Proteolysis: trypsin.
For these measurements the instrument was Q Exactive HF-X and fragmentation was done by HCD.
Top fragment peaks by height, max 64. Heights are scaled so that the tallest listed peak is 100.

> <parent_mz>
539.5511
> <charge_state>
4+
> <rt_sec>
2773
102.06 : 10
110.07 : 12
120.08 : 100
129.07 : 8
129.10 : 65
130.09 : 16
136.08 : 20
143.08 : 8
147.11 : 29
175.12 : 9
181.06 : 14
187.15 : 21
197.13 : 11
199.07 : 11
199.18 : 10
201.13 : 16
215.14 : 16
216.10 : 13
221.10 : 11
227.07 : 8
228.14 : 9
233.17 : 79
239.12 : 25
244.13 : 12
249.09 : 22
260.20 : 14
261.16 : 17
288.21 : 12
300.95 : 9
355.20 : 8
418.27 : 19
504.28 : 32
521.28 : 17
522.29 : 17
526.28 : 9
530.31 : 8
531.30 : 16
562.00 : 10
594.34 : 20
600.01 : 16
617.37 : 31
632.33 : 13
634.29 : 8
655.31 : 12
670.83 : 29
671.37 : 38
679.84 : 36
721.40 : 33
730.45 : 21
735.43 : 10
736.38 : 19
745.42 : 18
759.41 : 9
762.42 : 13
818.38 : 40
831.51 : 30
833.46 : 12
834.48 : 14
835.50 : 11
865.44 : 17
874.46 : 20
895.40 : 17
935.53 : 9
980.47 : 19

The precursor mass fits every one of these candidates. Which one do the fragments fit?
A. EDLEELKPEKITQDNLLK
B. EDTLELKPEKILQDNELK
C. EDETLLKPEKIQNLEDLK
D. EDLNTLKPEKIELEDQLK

Choice D (EDLNTLKPEKIELEDQLK).

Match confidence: confident, 99%
Annotated peaks: y1-H2O at 129.10, y11++ at 671.37, y1 at 147.11, y7 at 874.46, y6 at 745.42, y15+++ at 600.01, y1-NH3 at 130.09, y2 at 260.20, y5 at 632.33, b13++ at 762.42, y14+++ at 562.00, y12++ at 735.43, a1 at 102.06, b2-H2O at 227.07
Likely co-fragmented peptide: AATLFQEGLK/2 at m/z 539.31, with b2 at 143.08, b3 at 244.13, y6 at 721.40, y7 at 834.48, y8 at 935.53